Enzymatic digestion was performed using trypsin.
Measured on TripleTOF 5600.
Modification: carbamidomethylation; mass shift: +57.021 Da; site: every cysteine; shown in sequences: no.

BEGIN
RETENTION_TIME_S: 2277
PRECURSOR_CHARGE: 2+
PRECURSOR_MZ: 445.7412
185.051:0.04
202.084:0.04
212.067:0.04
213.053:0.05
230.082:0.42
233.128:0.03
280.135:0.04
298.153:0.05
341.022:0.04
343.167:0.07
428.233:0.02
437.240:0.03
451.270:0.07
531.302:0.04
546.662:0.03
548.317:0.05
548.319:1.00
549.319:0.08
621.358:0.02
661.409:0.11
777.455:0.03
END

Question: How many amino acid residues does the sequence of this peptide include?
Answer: 7 amino acid residues.

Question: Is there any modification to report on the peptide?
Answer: None to report.

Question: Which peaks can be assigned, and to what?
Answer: 451.270 (y3) | 548.319 (y4) | 661.409 (y5) | 343.167 (b3) | 531.302 (y4-NH3) | 212.067 (b2-H2O) | 213.053 (b2-NH3) | 202.084 (a2) | 549.319 (y4 M+1)

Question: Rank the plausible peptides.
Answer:
1. DNIPYLR | near certain

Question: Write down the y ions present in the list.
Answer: y3, y4 and y5.

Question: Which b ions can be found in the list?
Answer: b3.

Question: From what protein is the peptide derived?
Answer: Low-density lipoprotein receptor-related protein 2 (Lrp2, A2ARV4), residues 2000 to 2006.